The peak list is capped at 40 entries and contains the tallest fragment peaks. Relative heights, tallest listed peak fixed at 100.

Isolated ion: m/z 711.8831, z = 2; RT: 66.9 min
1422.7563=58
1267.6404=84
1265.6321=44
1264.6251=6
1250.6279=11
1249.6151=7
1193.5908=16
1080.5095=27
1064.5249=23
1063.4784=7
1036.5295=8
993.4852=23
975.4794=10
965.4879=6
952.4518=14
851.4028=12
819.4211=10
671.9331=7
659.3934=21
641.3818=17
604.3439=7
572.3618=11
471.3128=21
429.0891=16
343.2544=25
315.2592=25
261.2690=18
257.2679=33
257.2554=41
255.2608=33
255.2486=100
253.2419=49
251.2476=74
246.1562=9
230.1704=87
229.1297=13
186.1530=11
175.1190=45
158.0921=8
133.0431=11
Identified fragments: y1 +R = 175.1190 | y2 +A = 246.1562 | y6 = 604.3439 | y8 +SC(+57.02) = 851.4028 | y9 +T = 952.4518 | y10 +Q = 1080.5095 | b1 +(+229.16)-L = 343.2544 | b2 +Q = 471.3128 | b3 +T = 572.3618 | b4 +S = 659.3934 | b5 +C(+57.02) = 819.4211 | b7 +SS = 993.4852 | b8 +A = 1064.5249 | y1-NH3 = 158.0921 | y2-NH3 = 229.1297 | y10-NH3 = 1063.4784 | b4-H2O = 641.3818 | b7-H2O = 975.4794 | a1 = 315.2592 | a7 = 965.4879 | a8 = 1036.5295 | precursor = 1422.7563 | imm(C(cam)) = 133.0431 | intact tag = 230.1704
Best hit: (+229.16)-LQTSC(+57.02)SSAIAR
Confidence: firm
Modified residues: a TMT 6/10/11-plex tag on the N-terminus and carbamidomethylation on C5; Molecular formula: C55[13C]4H104N17[15N]O20S; Error: +1.2 ppm; Intensity explained: 48%; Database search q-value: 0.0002; Residues whose order the peaks leave open: none

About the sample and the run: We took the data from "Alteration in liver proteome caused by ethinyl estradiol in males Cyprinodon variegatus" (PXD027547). Source organism: Cyprinodon variegatus. Sample details: run type: fraction series; material: liver; sex: male; TMT mix: 5 ethinyl estradiol 100 ng/L pools and 5 solvent control (DMSO) pools; time: 7 days exposure. The digestion used trypsin. Mass spectrometer: LTQ Orbitrap Elite.